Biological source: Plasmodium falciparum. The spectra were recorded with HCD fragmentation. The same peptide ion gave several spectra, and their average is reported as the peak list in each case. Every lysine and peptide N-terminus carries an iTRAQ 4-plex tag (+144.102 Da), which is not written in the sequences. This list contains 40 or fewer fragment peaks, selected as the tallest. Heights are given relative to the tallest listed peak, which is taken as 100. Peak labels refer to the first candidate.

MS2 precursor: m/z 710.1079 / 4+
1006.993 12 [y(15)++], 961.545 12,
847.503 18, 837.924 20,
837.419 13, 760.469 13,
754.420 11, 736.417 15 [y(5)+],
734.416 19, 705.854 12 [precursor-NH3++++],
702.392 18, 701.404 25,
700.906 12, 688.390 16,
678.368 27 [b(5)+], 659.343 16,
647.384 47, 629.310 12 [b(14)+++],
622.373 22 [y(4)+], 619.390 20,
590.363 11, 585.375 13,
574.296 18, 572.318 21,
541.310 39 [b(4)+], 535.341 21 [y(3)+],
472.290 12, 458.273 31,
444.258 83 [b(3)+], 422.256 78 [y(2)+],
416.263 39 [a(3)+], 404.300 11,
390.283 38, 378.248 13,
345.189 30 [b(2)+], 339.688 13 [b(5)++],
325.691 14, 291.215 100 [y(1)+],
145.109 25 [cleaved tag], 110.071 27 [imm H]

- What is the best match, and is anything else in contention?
  EAVPHFTTDNKNNESENSIMK
Confidence in the match: very high

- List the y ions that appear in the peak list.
  y1, y2, y3, y4, y5 and y15.